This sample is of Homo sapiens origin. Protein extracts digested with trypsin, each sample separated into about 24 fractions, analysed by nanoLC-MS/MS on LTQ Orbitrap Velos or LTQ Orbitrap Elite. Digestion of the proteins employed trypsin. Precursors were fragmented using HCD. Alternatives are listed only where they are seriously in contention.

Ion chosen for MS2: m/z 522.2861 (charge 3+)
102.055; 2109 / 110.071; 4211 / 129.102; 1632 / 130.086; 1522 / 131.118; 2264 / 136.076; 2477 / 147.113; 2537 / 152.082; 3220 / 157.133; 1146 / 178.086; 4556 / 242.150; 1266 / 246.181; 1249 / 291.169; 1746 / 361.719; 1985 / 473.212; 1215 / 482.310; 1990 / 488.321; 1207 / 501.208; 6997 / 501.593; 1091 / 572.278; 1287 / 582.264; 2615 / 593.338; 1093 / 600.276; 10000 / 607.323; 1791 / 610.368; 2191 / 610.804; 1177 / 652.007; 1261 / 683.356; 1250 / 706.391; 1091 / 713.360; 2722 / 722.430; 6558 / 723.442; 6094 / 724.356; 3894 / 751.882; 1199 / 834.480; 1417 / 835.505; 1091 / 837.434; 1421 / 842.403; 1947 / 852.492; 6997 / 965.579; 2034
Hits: {"(+42.01)-HTGYVIELQHVVK": "99%"}
PTMs: acetylation on the N-terminus | Elemental formula: C72H113N19O20 | Theoretical neutral mass: 1563.8409 Da | Precursor error: -2.8 ppm | Bond coverage: 9 of 12 | From protein: Glutamine--tRNA ligase (QARS1, P47897) | Location: 640-652 | Taxon: Homo sapiens | Precursor neutral mass: 1563.836 Da
Ion assignments: 147.113 [y1] | 246.181 [y2] | 482.310 [y4] | 610.368 [y5] | 723.442 [y6] | 852.492 [y7] | 965.579 [y8] | 501.208 [b4] | 600.276 [b5] | 713.360 [b6] | 842.403 [b7] | 610.804 [b10^2] | 129.102 [y1-18] | 130.086 [y1-17] | 593.338 [y5-17] | 834.480 [y7-18] | 582.264 [b5-18] | 152.082 [a1] | 473.212 [a4] | 572.278 [a5] | 242.150 [LQ internal] | 102.055 [immonium E] | 110.071 [immonium H] | 136.076 [immonium Y]